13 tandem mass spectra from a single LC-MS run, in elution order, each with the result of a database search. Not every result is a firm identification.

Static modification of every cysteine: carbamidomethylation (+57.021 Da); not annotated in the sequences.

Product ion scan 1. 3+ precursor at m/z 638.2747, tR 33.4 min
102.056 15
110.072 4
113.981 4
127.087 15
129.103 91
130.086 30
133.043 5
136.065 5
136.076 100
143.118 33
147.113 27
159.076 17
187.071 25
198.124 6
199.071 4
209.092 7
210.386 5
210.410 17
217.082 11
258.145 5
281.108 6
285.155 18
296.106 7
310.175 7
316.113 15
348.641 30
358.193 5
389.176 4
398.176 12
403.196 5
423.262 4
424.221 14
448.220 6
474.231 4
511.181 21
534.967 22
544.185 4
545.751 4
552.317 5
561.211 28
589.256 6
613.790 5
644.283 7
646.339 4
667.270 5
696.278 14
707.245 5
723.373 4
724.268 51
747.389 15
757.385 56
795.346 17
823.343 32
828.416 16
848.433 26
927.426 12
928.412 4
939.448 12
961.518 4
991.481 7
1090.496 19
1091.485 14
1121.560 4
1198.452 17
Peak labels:
147.113  y1
424.221  y3
552.317  y4
358.193  y5^2
927.426  y7
1090.496  y8
545.751  y8^2
561.211  b4
281.108  b4^2
724.268  b5
823.343  b6
1198.452  b9
129.103  y1-18
130.086  y1-17
544.185  b4-17
707.245  b5-17
133.043  a1
696.278  a5
795.346  a6
102.056  immonium E
136.076  immonium Y
ID: CERDYVYD(-18.01)DYKYNK
Assignment confidence: tentative
Alternative assignments: CERDYVYDD(-18.01)YKYNK - tentative

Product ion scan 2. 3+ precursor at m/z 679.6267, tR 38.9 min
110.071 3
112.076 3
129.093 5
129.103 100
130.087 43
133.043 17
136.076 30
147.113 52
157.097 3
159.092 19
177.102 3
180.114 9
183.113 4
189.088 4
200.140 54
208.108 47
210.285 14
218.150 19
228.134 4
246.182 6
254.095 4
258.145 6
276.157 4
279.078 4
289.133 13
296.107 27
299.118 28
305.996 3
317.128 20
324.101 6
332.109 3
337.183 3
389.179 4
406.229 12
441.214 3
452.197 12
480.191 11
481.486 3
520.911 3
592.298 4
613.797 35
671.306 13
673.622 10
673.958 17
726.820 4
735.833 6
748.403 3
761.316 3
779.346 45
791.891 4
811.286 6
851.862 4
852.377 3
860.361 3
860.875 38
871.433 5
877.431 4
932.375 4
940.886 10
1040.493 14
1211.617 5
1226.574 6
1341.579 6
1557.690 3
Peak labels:
147.113  y1
218.150  y2
406.229  y4
592.298  y6
748.403  y7
877.431  y8
1040.493  y9
1226.574  y10
613.797  y10^2
671.306  y11^2
735.833  y12^2
1557.690  y13
779.346  y13^2
860.875  y14^2
940.886  y15^2
157.097  b1
317.128  b2
480.191  b3
811.286  b6
130.087  y1-17
200.140  y2-18
726.820  y12-18^2
851.862  y14-18^2
852.377  y14-17^2
932.375  y15-17^2
299.118  b2-18
129.103  a1
289.133  a2
452.197  a3
673.622  p-18^3
673.958  p-17^3
189.088  internal ST
296.107  internal CY-28
324.101  internal CY
332.109  internal SED
133.043  immonium C(cam)
136.076  immonium Y
159.092  immonium W
ID: (+27.99)-KCYSEDWYERGESTAK
Assignment confidence: fairly confident

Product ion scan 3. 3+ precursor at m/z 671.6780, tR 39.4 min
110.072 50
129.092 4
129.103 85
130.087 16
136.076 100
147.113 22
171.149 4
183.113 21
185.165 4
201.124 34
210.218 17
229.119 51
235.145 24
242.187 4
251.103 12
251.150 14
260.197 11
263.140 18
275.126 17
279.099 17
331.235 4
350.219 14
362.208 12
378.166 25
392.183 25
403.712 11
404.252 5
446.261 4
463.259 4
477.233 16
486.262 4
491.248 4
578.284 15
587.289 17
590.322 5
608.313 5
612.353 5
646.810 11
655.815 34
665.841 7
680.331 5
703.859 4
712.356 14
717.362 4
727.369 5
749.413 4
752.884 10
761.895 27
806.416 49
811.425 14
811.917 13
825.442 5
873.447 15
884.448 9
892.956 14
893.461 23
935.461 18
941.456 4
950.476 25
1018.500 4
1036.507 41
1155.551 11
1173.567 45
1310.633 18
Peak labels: no ion series assigned
ID: no confident match

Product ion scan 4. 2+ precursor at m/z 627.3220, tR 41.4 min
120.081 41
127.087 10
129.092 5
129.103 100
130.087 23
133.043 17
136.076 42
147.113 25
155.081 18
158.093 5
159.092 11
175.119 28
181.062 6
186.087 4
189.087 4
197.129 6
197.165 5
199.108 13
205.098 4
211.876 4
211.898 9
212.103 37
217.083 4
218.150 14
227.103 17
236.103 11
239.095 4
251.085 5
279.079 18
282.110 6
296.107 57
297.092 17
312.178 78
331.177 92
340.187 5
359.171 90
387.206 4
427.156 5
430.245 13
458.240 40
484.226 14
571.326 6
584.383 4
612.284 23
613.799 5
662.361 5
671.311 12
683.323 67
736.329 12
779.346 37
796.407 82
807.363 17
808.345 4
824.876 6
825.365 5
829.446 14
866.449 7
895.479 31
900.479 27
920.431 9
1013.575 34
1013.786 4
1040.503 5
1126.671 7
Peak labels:
175.119  y1
312.178  y2
484.226  y4
612.284  y5
683.323  y6
796.407  y7
895.479  y8
155.081  b2
212.103  b3
359.171  b4
458.240  b5
571.326  b6
158.093  y1-17
127.087  a2
331.177  a4
430.245  a5
186.087  internal QG
205.098  internal GF
120.081  immonium F
ID: (+26.02)-AGGFVLAQGDHR
Assignment confidence: fairly confident

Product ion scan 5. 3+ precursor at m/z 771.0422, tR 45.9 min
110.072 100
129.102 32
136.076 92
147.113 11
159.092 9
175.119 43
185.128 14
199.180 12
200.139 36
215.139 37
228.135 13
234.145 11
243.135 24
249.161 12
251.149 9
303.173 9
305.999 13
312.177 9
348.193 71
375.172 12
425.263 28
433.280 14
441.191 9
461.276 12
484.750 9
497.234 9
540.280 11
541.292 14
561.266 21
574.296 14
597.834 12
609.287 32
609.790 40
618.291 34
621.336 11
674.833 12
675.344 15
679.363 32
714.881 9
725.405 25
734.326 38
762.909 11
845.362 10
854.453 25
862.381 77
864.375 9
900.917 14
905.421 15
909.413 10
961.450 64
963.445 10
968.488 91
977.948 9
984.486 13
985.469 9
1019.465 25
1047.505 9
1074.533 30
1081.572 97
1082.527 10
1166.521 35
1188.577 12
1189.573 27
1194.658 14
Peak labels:
175.119  y1
574.296  y5
734.326  y6
862.381  y7
961.450  y8
1074.533  y9
1188.577  y10
243.135  b2
621.336  b5
984.486  b8
561.266  b9^2
618.291  b10^2
674.833  b11^2
845.362  y7-17
675.344  b6-17
609.287  b10-18^2
609.790  b10-17^2
215.139  a2
200.139  internal NL-28
228.135  internal NL
251.149  internal LH
110.072  immonium H
136.076  immonium Y
1189.573  y10 13C
ID: ELLHQAYEHNLVQCGENVR selected as M+2
Assignment confidence: confident

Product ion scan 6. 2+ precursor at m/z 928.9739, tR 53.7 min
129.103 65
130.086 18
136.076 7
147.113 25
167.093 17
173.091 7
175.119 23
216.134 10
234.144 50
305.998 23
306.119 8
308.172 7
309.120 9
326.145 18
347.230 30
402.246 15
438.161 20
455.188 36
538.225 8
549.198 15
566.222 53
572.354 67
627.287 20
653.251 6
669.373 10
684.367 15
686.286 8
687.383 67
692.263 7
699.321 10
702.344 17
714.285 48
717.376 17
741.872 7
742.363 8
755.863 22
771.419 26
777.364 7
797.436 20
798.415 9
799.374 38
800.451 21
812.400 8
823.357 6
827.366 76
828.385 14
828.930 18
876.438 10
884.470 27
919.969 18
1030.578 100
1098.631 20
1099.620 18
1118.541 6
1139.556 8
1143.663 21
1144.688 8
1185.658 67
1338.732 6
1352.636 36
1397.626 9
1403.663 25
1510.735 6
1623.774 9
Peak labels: no ion series assigned
ID: unknown

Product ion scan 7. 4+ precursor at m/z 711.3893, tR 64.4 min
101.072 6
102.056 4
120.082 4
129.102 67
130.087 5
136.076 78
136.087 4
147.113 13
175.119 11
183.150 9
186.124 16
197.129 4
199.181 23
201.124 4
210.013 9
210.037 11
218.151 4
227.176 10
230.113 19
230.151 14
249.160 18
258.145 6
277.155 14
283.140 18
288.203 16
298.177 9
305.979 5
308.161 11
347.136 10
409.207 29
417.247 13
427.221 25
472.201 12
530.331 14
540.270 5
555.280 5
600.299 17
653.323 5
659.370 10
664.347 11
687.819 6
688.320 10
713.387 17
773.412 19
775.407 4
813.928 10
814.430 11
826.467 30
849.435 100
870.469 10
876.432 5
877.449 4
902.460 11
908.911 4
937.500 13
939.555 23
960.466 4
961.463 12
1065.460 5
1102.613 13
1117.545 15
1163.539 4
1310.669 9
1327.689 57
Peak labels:
175.119  y1
288.203  y2
417.247  y3
530.331  y4
659.370  y5
773.412  y6
902.460  y7
1117.545  y9
1327.689  y11
664.347  y11^2
813.928  y14^2
870.469  y15^2
227.176  b2
826.467  b8
939.555  b9
1102.613  b10
1310.669  y11-17
218.151  b4-17^2
199.181  a2
186.124  internal GK
201.124  internal IS
249.160  internal IY-28
277.155  internal IY
298.177  internal PIS
472.201  internal PTSGE
555.280  internal PISQE
101.072  immonium Q
102.056  immonium E
136.076  immonium Y
814.430  y14^2 13C
ID: LIKPTSGEIYINGKPISQENEIELR selected as M+1
Assignment confidence: confident

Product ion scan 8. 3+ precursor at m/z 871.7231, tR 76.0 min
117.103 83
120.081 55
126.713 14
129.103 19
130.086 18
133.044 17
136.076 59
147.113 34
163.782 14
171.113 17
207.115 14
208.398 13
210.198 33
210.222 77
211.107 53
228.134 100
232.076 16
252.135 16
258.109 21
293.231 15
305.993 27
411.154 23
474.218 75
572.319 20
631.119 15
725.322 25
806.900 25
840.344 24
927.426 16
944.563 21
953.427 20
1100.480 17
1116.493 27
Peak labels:
147.113  y1
474.218  y4
725.322  y6
840.344  y7
953.427  y8
1116.493  y9
228.134  b2
129.103  y1-18
130.086  y1-17
211.107  b2-17
232.076  internal AC
258.109  internal QE
120.081  immonium F
133.044  immonium C(cam)
136.076  immonium Y
ID: VQETSFACVDMNLYLDNHPDDK selected as M+2
Assignment confidence: fairly confident

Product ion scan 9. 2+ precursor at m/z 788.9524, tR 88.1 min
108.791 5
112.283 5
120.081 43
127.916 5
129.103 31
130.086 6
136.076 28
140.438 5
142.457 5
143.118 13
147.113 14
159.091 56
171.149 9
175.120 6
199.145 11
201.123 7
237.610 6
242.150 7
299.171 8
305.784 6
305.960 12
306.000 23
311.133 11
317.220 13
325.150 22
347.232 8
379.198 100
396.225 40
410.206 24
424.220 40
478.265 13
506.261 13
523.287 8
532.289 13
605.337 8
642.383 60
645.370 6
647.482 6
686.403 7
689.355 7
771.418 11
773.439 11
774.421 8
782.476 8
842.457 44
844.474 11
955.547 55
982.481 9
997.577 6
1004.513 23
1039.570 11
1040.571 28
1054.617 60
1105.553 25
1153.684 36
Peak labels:
147.113  y1
317.220  y3
642.383  y6
771.418  y7
842.457  y8
955.547  y9
1054.617  y10
1153.684  y11
325.150  b3
424.220  b4
523.287  b5
129.103  y1-18
130.086  y1-17
506.261  b5-17
605.337  b6-17
396.225  a4
311.133  internal N(-17.03)NV
410.206  internal N(-17.03)NVV
ID: LN(-17.03)NVVVIAEPIDGLK
Assignment confidence: doubtful
Alternative assignments: LNN(-17.03)VVVIAEPIDGLK - doubtful

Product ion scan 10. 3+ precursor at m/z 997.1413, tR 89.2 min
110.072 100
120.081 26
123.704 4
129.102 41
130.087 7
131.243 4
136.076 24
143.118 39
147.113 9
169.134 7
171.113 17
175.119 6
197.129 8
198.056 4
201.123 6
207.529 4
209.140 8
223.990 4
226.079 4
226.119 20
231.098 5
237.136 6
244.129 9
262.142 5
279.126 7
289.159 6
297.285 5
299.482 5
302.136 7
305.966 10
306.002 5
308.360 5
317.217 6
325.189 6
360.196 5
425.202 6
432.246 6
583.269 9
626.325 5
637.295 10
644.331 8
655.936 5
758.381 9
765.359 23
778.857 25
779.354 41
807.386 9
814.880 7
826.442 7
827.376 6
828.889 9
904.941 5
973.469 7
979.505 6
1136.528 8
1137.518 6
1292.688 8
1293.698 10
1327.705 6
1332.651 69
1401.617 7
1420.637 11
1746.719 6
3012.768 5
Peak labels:
147.113  y1
262.142  y2
425.202  y3
583.269  y5
973.469  y8
1136.528  y9
1332.651  y11
171.113  b2
644.331  b6
807.386  b7
778.857  b13^2
129.102  y1-18
130.087  y1-17
244.129  y2-18
626.325  b6-18
1401.617  b12-18
1137.518  b19-18^2
143.118  a2
169.134  internal VP-28
197.129  internal VP
201.123  internal IS
209.140  internal HV-28
237.136  internal HV
360.196  internal PVY
110.072  immonium H
120.081  immonium F
136.076  immonium Y
779.354  b13^2 13C
ID: GITDKEYYTNSFHVPVYYNISAYDK selected as M+2
Assignment confidence: tentative
Alternative assignments: GITDKEYYTN(+0.98)SFHVPVYYNISAYDK selected as M+1 - tentative

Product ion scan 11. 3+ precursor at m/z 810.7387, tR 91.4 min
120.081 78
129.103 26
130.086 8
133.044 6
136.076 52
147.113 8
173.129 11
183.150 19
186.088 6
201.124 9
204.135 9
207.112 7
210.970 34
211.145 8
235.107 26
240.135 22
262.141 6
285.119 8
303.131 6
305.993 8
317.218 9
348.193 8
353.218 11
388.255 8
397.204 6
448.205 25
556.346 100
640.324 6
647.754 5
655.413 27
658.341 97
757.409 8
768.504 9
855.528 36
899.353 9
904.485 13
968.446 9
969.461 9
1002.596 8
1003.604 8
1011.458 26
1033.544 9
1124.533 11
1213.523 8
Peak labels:
147.113  y1
262.141  y2
448.205  y4
658.341  y6
757.409  y7
904.485  y8
235.107  b2
348.193  b3
129.103  y1-18
130.086  y1-17
640.324  y6-18
207.112  a2
183.150  internal PI-28
211.145  internal PI
120.081  immonium F
136.076  immonium Y
ID: YAILATNYGSNDLEFVPIGEDK selected as M+1
Assignment confidence: tentative
Alternative assignments: YAILATNYGSNDLEFVPLGEDK selected as M+1 - tentative

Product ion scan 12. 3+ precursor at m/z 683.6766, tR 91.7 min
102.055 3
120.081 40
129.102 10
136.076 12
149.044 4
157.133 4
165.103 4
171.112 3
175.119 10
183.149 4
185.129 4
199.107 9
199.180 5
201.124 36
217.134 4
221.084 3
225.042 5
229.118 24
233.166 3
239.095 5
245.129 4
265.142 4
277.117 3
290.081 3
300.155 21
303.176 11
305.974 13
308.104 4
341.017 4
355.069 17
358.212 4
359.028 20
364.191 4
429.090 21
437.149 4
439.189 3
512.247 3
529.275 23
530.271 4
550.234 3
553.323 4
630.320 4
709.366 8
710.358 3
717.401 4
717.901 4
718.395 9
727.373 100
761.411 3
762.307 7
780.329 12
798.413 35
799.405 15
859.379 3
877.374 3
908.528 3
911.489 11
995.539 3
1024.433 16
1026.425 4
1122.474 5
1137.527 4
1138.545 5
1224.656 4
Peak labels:
175.119  y1
303.176  y3
529.275  y5
265.142  y5^2
630.320  y6
727.373  y7
364.191  y7^2
798.413  y8
911.489  y9
308.104  b2
437.149  b3
550.234  b4
780.329  b6
877.374  b7
1024.433  b8
1137.527  b9
512.247  y5-17
709.366  y7-18
710.358  y7-17
762.307  b6-18
859.379  b7-18
157.133  internal IA-28
171.112  internal TP-28
185.129  internal IA
199.107  internal TP
217.134  internal PF-28
245.129  internal PF
290.081  internal CE
358.212  internal PFL
102.055  immonium E
120.081  immonium F
ID: FCEIETPFLIAPTPEGAR selected as M+1
Assignment confidence: confident

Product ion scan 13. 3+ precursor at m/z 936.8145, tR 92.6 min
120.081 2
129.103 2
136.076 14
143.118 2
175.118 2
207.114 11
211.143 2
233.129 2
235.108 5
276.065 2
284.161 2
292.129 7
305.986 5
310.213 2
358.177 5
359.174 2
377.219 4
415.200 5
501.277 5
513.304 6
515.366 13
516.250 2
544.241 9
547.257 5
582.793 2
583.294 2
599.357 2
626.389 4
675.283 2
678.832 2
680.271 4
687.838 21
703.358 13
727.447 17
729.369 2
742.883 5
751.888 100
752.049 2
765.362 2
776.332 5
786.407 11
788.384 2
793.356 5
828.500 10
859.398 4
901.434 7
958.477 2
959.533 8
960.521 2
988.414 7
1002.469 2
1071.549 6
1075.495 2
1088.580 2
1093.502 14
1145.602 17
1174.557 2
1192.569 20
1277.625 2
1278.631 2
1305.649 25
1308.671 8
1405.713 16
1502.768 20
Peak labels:
515.366  y4
727.447  y6
828.500  y7
959.533  y8
1088.580  y9
1145.602  y10
1308.671  y11
1405.713  y12
703.358  y12^2
1502.768  y13
751.888  y13^2
235.108  b2
292.129  b3
680.271  b6
793.356  b7
1093.502  b10
547.257  b10^2
1192.569  b11
1305.649  b12
129.103  y1-18
1071.549  y9-17
742.883  y13-18^2
1075.495  b10-18
1174.557  b11-18
207.114  a2
765.362  a7
211.143  internal IP
276.065  internal DC
310.213  internal VIP
358.177  internal PPY
415.200  internal PPYG
544.241  internal PPYGE
675.283  internal PPYGEM
136.076  immonium Y
ID: AYGIDCIGKDVIPPYGEMTPDVLRK selected as M+1
Assignment confidence: confident

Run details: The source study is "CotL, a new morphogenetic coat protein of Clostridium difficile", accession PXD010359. Species: Clostridioides difficile 630. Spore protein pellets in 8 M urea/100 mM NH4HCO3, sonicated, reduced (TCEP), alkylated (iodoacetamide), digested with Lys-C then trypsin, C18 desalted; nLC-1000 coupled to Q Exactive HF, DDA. Recorded for this sample: strain: 630; material: spores; extract: total spore proteins, urea 8 M. Digestion of the proteins employed trypsin. The measurements used Q Exactive HF as the mass spectrometer and HCD for fragmentation.